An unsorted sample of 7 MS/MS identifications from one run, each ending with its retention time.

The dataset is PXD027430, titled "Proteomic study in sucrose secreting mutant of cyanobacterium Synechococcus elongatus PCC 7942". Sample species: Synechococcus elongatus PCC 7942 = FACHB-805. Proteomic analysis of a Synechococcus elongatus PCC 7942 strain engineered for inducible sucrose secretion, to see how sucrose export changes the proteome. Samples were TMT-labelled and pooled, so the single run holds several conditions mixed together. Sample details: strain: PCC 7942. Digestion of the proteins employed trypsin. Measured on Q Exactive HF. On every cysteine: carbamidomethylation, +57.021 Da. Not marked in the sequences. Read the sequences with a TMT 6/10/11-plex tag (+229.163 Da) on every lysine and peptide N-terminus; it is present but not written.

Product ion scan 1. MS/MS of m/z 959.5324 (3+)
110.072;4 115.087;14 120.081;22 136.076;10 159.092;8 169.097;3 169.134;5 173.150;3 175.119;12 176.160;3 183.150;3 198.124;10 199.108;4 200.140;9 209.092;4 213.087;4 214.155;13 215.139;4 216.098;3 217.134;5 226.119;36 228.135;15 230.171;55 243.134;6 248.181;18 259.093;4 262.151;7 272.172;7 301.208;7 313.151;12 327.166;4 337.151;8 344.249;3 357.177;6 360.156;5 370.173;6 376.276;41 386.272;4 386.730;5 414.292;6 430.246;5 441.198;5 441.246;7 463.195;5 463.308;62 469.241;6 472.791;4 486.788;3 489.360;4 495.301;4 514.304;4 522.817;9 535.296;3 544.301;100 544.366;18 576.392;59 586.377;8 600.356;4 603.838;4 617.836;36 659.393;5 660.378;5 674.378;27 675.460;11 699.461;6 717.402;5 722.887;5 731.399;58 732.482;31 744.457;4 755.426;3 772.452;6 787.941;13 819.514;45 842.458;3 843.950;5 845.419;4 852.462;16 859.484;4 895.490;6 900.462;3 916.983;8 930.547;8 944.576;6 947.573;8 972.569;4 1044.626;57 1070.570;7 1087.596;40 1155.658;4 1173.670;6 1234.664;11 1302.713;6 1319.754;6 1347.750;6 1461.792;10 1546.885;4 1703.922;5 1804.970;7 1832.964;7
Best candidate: RLSGESIDFLNLEEPQSGVLSK (confidence 99%)
Ions assigned: imm. F at 120.081, internal PQ-CO at 198.124, internal LN-CO at 200.140, internal LE-CO at 215.139, internal QS at 216.098, internal PQ at 226.119, internal LN at 228.135, intact tag at 230.171, internal LE at 243.134, internal EE at 259.093, internal PQS at 313.151, internal NLE at 357.177, internal PQSG at 370.173, y1+ at 376.276, b1+ at 386.272, b5++ at 386.730, b6++ at 430.246, y2+ at 463.308, internal PQSGV at 469.241, b7++ at 486.788, y8-NH3++ at 514.304, y8++ at 522.817, b8-H2O++ at 535.296, b8++ at 544.301, y3+ at 576.392, b9++ at 617.836, b10++ at 674.378, y4+ at 675.460, b11-NH3++ at 722.887, b11++ at 731.399, y5+ at 732.482, a5+ at 744.457, b5-NH3+ at 755.426, b5+ at 772.452, b12++ at 787.941, y6+ at 819.514, b6-NH3+ at 842.458, b13-NH3++ at 843.950, b13++ at 852.462, b6+ at 859.484, b14++ at 916.983, y7-NH3+ at 930.547, a7+ at 944.576, y7+ at 947.573, b7+ at 972.569, y8+ at 1044.626, b8-NH3+ at 1070.570, b8+ at 1087.596, y9-H2O+ at 1155.658, y9+ at 1173.670, b9+ at 1234.664, y10+ at 1302.713, a10+ at 1319.754, b10+ at 1347.750, b11+ at 1461.792, b13+ at 1703.922, a14+ at 1804.970, b14+ at 1832.964
RT: 74.7 min

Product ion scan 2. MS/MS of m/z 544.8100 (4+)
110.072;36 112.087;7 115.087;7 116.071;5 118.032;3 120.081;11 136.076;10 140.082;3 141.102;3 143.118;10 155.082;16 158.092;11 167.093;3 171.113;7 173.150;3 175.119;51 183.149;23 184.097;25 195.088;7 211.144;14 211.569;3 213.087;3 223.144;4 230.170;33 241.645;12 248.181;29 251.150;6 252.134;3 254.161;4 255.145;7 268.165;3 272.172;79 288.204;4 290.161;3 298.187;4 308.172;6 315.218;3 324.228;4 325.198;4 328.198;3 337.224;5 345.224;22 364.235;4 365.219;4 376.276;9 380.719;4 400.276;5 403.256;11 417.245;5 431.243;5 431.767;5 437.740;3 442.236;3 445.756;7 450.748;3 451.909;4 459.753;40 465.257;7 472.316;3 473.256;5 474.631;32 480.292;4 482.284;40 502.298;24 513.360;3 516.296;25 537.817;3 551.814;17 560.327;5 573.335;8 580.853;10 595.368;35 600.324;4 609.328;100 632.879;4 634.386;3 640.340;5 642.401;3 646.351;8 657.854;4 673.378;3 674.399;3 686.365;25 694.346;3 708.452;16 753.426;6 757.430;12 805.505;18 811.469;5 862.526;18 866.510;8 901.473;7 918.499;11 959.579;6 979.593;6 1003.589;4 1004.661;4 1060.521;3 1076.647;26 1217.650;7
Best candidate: RGYGPTGIADPGPLLHGLR (confidence 99%)
Ions assigned: imm. H at 110.072, imm. R-NH3 at 112.087, imm. Y at 136.076, internal GI-CO at 143.118, internal GP at 155.082, y1-NH3+ at 158.092, internal HG-CO at 167.093, internal GI at 171.113, y1+ at 175.119, internal PL-CO at 183.149, internal HG at 195.088, internal PL at 211.144, internal DP at 213.087, intact tag at 230.170, y4++ at 241.645, internal LH at 251.150, internal PGP at 252.134, internal GPL at 268.165, y2+ at 288.204, y5++ at 298.187, internal LHG at 308.172, internal PLL at 324.228, y3-NH3+ at 328.198, y3+ at 345.224, internal LLH at 364.235, internal PGPL at 365.219, b5++ at 380.719, y7++ at 403.256, b6++ at 431.243, y8++ at 431.767, b7-H2O++ at 450.748, b7++ at 459.753, y4-NH3+ at 465.257, y9++ at 480.292, y4+ at 482.284, b8++ at 516.296, b9++ at 551.814, y5+ at 595.368, b10-H2O++ at 600.324, b10++ at 609.328, b4-NH3+ at 646.351, b11++ at 657.854, b12++ at 686.365, y6+ at 708.452, y15++ at 757.430, y7+ at 805.505, y8+ at 862.526, b7-NH3+ at 901.473, b7+ at 918.499, y9+ at 959.579, b10+ at 1217.650
RT: 49.2 min

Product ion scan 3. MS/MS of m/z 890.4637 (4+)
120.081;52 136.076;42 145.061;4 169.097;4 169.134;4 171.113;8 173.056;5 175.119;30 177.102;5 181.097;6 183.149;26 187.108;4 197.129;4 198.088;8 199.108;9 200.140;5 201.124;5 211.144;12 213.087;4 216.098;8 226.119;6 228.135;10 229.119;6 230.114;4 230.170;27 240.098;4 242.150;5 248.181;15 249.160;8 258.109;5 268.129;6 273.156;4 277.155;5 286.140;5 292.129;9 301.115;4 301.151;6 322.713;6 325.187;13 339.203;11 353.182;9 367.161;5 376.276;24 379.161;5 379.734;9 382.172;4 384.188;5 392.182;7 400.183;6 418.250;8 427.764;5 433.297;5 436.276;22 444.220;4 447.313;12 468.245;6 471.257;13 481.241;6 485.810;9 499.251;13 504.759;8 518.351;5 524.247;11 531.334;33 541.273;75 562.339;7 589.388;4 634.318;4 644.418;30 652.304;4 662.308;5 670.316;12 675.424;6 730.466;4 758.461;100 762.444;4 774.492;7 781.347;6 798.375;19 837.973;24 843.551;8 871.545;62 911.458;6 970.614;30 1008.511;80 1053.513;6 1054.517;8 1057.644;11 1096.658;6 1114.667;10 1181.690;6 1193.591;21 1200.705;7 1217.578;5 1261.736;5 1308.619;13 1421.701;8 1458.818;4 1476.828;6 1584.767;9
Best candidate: STLLNLVSGFSQPTSGGVYLDGQPIQEPGPDR (confidence 99%)
Ions assigned: imm. F at 120.081, imm. Y at 136.076, internal SG at 145.061, internal VS-H2O at 169.097, internal PT-CO at 171.113, internal DG at 173.056, y1+ at 175.119, internal PT-H2O at 181.097, internal PI-CO at 183.149, internal VS at 187.108, internal SQ-H2O at 198.088, internal PT at 199.108, internal LN-CO at 200.140, internal LD-CO at 201.124, internal PI at 211.144, internal PD at 213.087, internal SQ at 216.098, internal QP at 226.119, internal LN at 228.135, internal LD at 229.119, internal QE-CO at 230.114, intact tag at 230.170, internal QE-H2O at 240.098, internal IQ at 242.150, internal YL-CO at 249.160, internal QE at 258.109, internal PTS-H2O at 268.129, internal YL at 277.155, internal PTS at 286.140, internal SGF at 292.129, internal DGQ at 301.115, internal SGGV at 301.151, internal QPI at 339.203, internal PGPD at 367.161, internal SGFS at 379.161, internal YLD at 392.182, internal PTSGG at 400.183, b2+ at 418.250, y4+ at 444.220, internal PIQE at 468.245, internal PTSGGV at 499.251, y9++ at 504.759, y5-NH3+ at 524.247, b3+ at 531.334, y5+ at 541.273, b4+ at 644.418, y6-H2O+ at 652.304, y6+ at 670.316, a5+ at 730.466, b5+ at 758.461, y7-NH3+ at 781.347, y7+ at 798.375, a6+ at 843.551, b6+ at 871.545, y8+ at 911.458, b7+ at 970.614, y9+ at 1008.511, b8+ at 1057.644, b9-H2O+ at 1096.658, b9+ at 1114.667, y11+ at 1193.591, b10+ at 1261.736, y12+ at 1308.619, y13+ at 1421.701, b12-H2O+ at 1458.818, b12+ at 1476.828, y14+ at 1584.767
RT: 96.7 min

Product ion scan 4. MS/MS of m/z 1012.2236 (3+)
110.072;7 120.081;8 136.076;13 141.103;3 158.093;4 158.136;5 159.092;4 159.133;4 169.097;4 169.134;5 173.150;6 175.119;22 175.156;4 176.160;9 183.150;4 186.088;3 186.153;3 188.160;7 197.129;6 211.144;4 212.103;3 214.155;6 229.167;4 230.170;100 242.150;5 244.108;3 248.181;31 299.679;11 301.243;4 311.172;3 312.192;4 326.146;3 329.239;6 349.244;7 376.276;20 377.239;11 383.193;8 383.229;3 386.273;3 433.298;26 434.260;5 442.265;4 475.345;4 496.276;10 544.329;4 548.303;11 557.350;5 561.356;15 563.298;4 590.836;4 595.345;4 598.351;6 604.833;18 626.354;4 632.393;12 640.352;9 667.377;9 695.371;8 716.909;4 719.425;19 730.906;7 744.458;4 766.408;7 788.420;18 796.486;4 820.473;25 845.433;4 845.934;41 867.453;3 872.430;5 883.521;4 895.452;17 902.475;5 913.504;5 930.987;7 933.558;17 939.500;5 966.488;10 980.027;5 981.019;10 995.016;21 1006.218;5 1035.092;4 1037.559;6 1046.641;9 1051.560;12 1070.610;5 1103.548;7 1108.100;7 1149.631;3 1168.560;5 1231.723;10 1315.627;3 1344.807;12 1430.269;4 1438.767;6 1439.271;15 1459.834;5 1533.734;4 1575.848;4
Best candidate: FGNFAEAHKDDLGQLLTSAQGK (confidence 99%)
Ions assigned: imm. H at 110.072, imm. F at 120.081, internal GQ-CO at 158.093, internal GQ at 186.088, internal QL-CO at 214.155, intact tag at 230.170, internal QL at 242.150, a1+ at 349.244, y1+ at 376.276, b1+ at 377.239, y2+ at 433.298, b2+ at 434.260, y3-NH3+ at 544.329, b3+ at 548.303, y3+ at 561.356, y4+ at 632.393, a4+ at 667.377, b4+ at 695.371, y5+ at 719.425, b9++ at 730.906, b5+ at 766.408, b10++ at 788.420, y6+ at 820.473, b11++ at 845.934, a6+ at 867.453, b6+ at 895.452, b12++ at 902.475, b13++ at 930.987, y7+ at 933.558, b7+ at 966.488, b14++ at 995.016, precursor-H2O+++ at 1006.218, y15++ at 1035.092, y8+ at 1046.641, b15++ at 1051.560, y16++ at 1070.610, b8+ at 1103.548, b16++ at 1108.100, y10+ at 1231.723, y11+ at 1344.807, y12+ at 1459.834
RT: 70.1 min

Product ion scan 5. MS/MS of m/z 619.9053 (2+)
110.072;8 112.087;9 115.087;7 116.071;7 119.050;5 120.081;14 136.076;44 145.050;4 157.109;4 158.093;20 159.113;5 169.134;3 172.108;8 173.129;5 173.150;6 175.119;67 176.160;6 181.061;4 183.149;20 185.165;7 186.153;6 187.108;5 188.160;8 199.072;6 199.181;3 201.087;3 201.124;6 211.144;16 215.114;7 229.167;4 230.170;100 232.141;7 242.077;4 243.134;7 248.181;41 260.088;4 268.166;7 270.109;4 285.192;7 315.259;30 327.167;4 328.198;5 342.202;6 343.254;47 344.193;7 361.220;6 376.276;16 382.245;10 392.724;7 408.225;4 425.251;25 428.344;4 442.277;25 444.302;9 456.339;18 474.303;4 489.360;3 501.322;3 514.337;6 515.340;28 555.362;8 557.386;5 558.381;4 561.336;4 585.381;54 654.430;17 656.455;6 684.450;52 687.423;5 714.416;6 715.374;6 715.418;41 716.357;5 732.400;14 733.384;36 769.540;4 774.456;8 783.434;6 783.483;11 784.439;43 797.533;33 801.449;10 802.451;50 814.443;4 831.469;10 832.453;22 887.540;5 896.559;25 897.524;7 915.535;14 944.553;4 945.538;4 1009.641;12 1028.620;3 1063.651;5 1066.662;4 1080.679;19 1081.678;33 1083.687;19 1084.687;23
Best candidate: LLEVIPLGR (confidence 99%)
Ions assigned: imm. R-NH3 at 112.087, y1-H2O+ at 157.109, y1-NH3+ at 158.093, y1+ at 175.119, y2-NH3+ at 215.114, intact tag at 230.170, y2+ at 232.141, internal PLG at 268.166, a1+ at 315.259, y3-NH3+ at 328.198, internal LEV at 342.202, b1+ at 343.254, y4-NH3+ at 425.251, a2+ at 428.344, y4+ at 442.277, b2+ at 456.339, y5+ at 555.362, a3+ at 557.386, b3+ at 585.381, y6+ at 654.430, a4+ at 656.455, b4+ at 684.450, a5+ at 769.540, b5+ at 797.533, y8+ at 896.559
RT: 78.1 min

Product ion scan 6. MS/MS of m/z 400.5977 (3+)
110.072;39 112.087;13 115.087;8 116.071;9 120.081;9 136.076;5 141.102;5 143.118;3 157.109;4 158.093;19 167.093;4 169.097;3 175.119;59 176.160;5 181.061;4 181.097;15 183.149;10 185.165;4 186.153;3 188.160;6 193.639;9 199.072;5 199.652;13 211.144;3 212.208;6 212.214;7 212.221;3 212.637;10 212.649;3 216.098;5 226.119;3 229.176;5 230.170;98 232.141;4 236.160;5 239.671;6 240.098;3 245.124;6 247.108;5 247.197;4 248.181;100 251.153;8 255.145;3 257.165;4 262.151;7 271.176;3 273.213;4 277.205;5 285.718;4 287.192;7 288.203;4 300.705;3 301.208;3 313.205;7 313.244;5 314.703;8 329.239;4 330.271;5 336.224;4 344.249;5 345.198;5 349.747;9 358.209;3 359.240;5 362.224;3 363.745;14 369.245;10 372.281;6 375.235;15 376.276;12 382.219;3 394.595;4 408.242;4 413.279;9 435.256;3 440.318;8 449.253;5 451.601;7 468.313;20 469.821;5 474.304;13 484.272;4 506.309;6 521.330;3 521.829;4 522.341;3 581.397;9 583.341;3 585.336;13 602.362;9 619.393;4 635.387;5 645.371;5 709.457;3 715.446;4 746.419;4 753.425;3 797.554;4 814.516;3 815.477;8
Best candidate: RVIQVLSR (confidence 99%)
Ions assigned: imm. R-NH3 at 112.087, y1-H2O+ at 157.109, y1-NH3+ at 158.093, y1+ at 175.119, b1++ at 193.639, intact tag at 230.170, y2-NH3+ at 245.124, y2+ at 262.151, y3-NH3+ at 358.209, b4++ at 363.745, y3+ at 375.235, precursor-H2O+++ at 394.595, b5++ at 413.279, b2-NH3+ at 468.313, b6++ at 469.821, y4+ at 474.304, b3-NH3+ at 581.397, y5-NH3+ at 585.336, y5+ at 602.362, b4-NH3+ at 709.457, y6+ at 715.446, y7+ at 814.516
RT: 28.0 min

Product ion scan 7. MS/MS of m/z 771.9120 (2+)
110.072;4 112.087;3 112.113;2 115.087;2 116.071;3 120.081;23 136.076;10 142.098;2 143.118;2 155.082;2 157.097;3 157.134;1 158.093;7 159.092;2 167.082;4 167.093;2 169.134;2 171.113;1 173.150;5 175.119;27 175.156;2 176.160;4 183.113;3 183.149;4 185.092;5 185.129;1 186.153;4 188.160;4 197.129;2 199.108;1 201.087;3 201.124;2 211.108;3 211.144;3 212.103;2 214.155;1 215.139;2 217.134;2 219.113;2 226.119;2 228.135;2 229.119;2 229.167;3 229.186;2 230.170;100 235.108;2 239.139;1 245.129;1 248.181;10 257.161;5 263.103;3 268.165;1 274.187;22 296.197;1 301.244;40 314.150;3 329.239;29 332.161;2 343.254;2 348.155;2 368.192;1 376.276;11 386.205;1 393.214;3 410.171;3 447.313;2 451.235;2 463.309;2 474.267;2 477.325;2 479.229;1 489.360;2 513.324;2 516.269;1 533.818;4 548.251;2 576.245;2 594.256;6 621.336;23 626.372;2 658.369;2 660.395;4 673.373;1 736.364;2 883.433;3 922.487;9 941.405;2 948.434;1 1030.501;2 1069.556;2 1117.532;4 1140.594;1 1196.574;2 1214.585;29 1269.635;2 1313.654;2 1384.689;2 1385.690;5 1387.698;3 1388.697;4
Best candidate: VPSFFDFAEVR (confidence 99%)
Ions assigned: imm. R-NH3 at 112.087, imm. F at 120.081, internal PS-CO at 157.097, y1-NH3+ at 158.093, internal PS-H2O at 167.082, y1+ at 175.119, internal PS at 185.092, internal AE at 201.087, internal EV-CO at 201.124, internal EV-H2O at 211.108, internal FA at 219.113, internal EV at 229.119, intact tag at 230.170, internal SF at 235.108, y2-NH3+ at 257.161, internal FD at 263.103, y2+ at 274.187, a1+ at 301.244, internal PSF-H2O at 314.150, b1+ at 329.239, internal PSF at 332.161, internal FAE at 348.155, y3-NH3+ at 386.205, internal FFD at 410.171, y4+ at 474.267, internal PSFF at 479.229, b3+ at 513.324, internal PSFFD at 594.256, y5+ at 621.336, b4+ at 660.395, y6+ at 736.364, y7+ at 883.433, b6+ at 922.487, y8+ at 1030.501, b7+ at 1069.556, y9+ at 1117.532, b8+ at 1140.594, y10-H2O+ at 1196.574, y10+ at 1214.585, b9+ at 1269.635
RT: 86.4 min